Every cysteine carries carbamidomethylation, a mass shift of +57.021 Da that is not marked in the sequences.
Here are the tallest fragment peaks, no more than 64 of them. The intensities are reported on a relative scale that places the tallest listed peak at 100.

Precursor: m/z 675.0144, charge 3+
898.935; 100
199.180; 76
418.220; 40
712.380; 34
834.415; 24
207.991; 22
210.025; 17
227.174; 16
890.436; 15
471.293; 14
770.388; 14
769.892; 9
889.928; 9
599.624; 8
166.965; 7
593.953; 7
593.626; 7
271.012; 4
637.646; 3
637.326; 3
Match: LIEEDGGKIHRLEDWGR (prob. 0.90)
Mods: none | Elemental formula: C88H139N27O28 | Monoisotopic mass: 2022.0283 Da | Error: -3.4 ppm | Explained intensity: 80% | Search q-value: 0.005 | Protein: Small ribosomal subunit protein bS6 (rpsF, Q88DE8) | Location: 28-44 | Organism: Pseudomonas putida | Order not fixed by the main ion series: G6-D14, W15-R17
Peak labels:
199.180 → a2
227.174 → b2
418.220 → y3
599.624 → y15(3+)
712.380 → y12(2+)
769.892 → y13(2+)
770.388 → y13(2+) 13C
834.415 → y14(2+)
889.928 → y15-H2O(2+)
890.436 → y15-H2O(2+) 13C
898.935 → y15(2+)

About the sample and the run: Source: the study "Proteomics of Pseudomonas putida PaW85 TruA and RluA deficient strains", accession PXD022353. organism=Pseudomonas putida KT2440. Recorded for this sample: strain: PaW85 (KT2440 isogenic); material: whole cells; genotype: wild type; medium: M9 glucose + casamino acids; time: mid-log phase. Digestion of the proteins employed trypsin. Acquisition instrument: LTQ Orbitrap XL.